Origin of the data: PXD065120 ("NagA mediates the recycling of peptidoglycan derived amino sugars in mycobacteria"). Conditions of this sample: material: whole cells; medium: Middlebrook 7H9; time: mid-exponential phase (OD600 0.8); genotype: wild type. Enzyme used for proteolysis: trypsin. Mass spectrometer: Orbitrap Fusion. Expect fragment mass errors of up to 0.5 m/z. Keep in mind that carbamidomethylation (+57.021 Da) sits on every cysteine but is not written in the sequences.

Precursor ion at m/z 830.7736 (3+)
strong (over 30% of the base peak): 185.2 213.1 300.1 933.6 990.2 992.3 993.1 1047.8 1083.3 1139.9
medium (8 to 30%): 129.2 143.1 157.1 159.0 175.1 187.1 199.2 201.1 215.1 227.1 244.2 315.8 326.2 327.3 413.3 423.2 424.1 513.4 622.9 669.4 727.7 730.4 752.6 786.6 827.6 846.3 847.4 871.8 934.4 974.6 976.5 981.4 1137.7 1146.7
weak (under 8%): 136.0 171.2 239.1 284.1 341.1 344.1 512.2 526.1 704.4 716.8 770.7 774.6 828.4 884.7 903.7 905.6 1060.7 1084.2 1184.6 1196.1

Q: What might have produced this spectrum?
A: VILADLPDAELRPFVATMDFTR (confidence 99%)

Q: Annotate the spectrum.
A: 157.1 is y1-H2O | 175.1 is y1 | 185.2 is a2 | 199.2 is b4 2+ | 213.1 is b2 | 326.2 is b3 | 423.2 is y3 | 512.2 is b5 | 622.9 is y16 3+ | 669.4 is y5 | 704.4 is b7-H2O | 727.7 is y12 2+ | 827.6 is y14 2+ | 933.6 is y16 2+ | 990.2 is y17 2+ | 1047.8 is y18 2+ | 1083.3 is y19 2+ | 1139.9 is y20 2+ | 1184.6 is y10 | 1196.1 is y21 2+

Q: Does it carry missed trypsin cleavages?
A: No, none.

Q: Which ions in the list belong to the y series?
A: y1, y3, y5, y10, y12, y14, y16, y17, y18, y19, y20 and y21.

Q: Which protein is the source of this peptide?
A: Transcriptional regulator IclR (MSMEI_3696, I7FFB9), residues 137 to 158.

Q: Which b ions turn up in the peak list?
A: b2, b3, b4 and b5.